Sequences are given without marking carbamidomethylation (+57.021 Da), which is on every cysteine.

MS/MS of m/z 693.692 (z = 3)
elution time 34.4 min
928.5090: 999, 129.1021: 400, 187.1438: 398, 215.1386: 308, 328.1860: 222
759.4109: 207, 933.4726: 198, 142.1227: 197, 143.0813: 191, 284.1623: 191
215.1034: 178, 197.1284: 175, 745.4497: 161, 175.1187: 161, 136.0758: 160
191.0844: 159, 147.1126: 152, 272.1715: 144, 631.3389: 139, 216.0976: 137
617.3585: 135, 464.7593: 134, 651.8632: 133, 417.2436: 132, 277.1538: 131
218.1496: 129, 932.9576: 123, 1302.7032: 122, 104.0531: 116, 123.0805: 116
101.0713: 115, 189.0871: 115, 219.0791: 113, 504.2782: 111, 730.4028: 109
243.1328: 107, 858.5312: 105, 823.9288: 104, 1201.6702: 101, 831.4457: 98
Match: LTSMESQTDDLIKLSQAAK (99%)
Mods: none
Chemical formula: C87H151N23O33S
Protein's organism: Homo sapiens
Annotated peaks: 147.1126 -> y1 +K; 218.1496 -> y2 +A; 417.2436 -> y4 +QA; 504.2782 -> y5 +S; 617.3585 -> y6 +L; 745.4497 -> y7 +K; 858.5312 -> y8 +I; 1201.6702 -> y11 +DDL; 1302.7032 -> y12 +T; 651.8632 -> y12 2+; 759.4109 -> y14 2+ +SQ; 823.9288 -> y15 2+ +E; 932.9576 -> y17 2+ +SM; 215.1386 -> b2 +LT; 129.1021 -> y1-H2O; 197.1284 -> b2-H2O; 284.1623 -> b3-H2O; 187.1438 -> a2; 143.0813 -> internal-AA; 189.0871 -> internal-TS; 191.0844 -> internal-SM-CO; 216.0976 -> internal-SQ; 219.0791 -> internal-SM; 101.0713 -> Q immonium; 104.0531 -> M immonium

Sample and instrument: Organism(s): Homo sapiens. The peptides come from proteins digested with trypsin. Precursor fragmentation: HCD.